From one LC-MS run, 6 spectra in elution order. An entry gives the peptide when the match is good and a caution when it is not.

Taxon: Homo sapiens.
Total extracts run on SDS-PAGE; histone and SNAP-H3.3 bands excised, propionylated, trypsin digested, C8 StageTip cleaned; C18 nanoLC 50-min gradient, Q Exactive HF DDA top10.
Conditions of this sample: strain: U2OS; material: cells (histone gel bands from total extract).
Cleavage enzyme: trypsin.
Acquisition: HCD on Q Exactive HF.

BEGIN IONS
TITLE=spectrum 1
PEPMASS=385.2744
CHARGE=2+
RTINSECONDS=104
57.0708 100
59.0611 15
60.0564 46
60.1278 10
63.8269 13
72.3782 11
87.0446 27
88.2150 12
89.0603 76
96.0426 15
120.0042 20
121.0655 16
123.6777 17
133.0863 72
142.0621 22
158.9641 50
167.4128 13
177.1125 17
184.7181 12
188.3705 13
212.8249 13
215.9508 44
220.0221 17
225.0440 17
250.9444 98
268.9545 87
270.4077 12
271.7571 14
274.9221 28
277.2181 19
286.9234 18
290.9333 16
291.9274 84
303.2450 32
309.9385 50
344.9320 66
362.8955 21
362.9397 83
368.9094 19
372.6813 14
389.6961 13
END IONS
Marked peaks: none made
Best match: no peptide assigned

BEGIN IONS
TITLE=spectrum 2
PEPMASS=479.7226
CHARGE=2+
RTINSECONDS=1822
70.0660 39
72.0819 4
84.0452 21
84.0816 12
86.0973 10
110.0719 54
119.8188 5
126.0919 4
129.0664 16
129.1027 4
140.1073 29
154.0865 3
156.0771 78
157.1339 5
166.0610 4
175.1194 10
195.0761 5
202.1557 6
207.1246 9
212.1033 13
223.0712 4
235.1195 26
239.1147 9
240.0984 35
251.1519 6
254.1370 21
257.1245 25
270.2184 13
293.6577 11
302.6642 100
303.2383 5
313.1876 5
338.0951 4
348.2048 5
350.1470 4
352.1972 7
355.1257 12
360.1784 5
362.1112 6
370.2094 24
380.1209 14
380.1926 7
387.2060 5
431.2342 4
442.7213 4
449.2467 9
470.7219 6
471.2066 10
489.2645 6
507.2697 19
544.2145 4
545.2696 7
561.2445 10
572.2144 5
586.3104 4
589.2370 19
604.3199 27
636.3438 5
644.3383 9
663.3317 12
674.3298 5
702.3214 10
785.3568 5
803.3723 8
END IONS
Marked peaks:
156.0771	y1
257.1245	y2
370.2094	y3
507.2697	y4
254.1370	y4(2+)
604.3199	y5
302.6642	y5(2+)
360.1784	y6(2+)
240.0984	b2
355.1257	b3
589.2370	b5
702.3214	b6
803.3723	b7
239.1147	y2-H2O
352.1972	y3-H2O
586.3104	y5-H2O
293.6577	y5-H2O(2+)
223.0712	b2-NH3
338.0951	b3-NH3
572.2144	b5-NH3
785.3568	b7-H2O
84.0452	a1
212.1033	a2
561.2445	a5
674.3298	a6
470.7219	precursor-H2O(2+)
471.2066	precursor-NH3(2+)
207.1246	int(PH-CO)
235.1195	int(PH)
251.1519	int(HL)
348.2048	int(PHL)
350.1470	int(DPH)
70.0660	imm(P)
86.0973	imm(L/I)
110.0719	imm(H)
Best match: [Gln->pyro-Glu]-QQDPHLTH
How sure: 99%
Could also be: none close

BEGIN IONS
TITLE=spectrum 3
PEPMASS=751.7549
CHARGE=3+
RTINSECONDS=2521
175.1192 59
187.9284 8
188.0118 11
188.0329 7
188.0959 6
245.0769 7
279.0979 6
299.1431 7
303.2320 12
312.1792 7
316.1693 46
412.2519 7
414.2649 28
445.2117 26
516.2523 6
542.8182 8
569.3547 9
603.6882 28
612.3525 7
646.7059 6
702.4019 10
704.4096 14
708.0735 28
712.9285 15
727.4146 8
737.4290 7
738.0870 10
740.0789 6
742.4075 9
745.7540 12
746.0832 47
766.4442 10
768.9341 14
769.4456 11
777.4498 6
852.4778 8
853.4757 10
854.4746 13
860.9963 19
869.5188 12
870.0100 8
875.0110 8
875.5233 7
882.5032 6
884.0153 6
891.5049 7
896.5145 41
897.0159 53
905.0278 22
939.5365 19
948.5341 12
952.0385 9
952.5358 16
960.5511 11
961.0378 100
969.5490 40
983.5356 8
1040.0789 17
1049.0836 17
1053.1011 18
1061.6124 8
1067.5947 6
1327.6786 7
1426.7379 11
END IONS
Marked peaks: none made
Best match: no confident match

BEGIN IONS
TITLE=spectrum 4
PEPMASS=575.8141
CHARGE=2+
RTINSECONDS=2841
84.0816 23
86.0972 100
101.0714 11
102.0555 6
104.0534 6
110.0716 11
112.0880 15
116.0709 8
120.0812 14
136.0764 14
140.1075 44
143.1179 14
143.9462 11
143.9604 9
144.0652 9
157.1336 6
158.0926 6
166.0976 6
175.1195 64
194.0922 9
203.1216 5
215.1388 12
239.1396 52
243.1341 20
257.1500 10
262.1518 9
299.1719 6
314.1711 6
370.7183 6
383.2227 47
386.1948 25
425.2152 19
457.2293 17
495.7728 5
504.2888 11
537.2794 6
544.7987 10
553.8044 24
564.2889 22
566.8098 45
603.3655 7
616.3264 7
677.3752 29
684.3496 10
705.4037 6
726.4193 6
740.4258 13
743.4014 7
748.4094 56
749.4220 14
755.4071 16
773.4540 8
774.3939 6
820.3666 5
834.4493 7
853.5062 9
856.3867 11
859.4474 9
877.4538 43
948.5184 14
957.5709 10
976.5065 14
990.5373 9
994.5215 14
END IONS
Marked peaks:
175.1195	y1
262.1518	y2
425.2152	y3
383.2227	y6(2+)
504.2888	y8(2+)
144.0652	b1
257.1500	b2
386.1948	b3
457.2293	b4
726.4193	b6
976.5065	b8
158.0926	y1-NH3
564.2889	y4-NH3
677.3752	y5-NH3
748.4094	y6-NH3
877.4538	y7-NH3
990.5373	y8-NH3
495.7728	y8-NH3(2+)
239.1396	b2-H2O
116.0709	a1
948.5184	a8
566.8098	precursor-H2O(2+)
215.1388	int(LE-CO)
243.1341	int(LE)
314.1711	int(LEA)
86.0972	imm(L/I)
102.0555	imm(E)
112.0880	imm(R-NH3)
136.0764	imm(Y)
Best match: [Acetyl]-TLEAIRYSR
How sure: 95%
Could also be: none close

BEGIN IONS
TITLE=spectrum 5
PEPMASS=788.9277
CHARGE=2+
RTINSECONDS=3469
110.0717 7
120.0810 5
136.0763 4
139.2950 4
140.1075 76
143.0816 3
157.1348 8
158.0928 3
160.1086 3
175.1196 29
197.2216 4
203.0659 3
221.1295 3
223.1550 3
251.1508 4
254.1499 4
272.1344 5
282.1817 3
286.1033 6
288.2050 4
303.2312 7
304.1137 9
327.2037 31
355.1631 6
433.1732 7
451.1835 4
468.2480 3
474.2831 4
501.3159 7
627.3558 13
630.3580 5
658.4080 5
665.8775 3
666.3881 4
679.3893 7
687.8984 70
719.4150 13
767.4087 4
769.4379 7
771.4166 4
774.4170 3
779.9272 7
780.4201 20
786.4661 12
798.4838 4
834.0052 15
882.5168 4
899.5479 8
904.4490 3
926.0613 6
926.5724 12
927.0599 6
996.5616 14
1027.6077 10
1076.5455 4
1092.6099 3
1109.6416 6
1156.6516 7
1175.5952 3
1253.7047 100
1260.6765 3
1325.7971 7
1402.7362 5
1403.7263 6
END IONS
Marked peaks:
175.1196	y1
501.3159	y4
630.3580	y5
786.4661	y6
899.5479	y7
687.8984	y11(2+)
203.0659	b2
304.1137	b3
451.1835	b4
1076.5455	b9
1175.5952	b10
1402.7362	b12
158.0928	y1-NH3
272.1344	y2-NH3
769.4379	y6-NH3
882.5168	y7-NH3
996.5616	y8-NH3
1109.6416	y9-NH3
679.3893	y11-NH3(2+)
286.1033	b3-H2O
433.1732	b4-H2O
779.9272	precursor-H2O(2+)
780.4201	precursor-NH3(2+)
327.2037	int(VLN)
120.0810	imm(F)
Best match: SDTFINLREVLNR
How sure: 99%
Could also be: none close

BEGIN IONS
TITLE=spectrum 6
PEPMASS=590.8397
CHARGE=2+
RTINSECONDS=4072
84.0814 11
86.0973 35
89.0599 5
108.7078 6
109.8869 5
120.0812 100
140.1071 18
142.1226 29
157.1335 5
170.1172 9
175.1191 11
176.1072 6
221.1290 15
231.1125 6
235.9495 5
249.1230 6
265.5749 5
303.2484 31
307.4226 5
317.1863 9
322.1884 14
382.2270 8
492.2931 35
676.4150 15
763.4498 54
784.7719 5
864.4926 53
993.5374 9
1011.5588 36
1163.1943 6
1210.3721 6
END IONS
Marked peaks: none made
Best match: not identified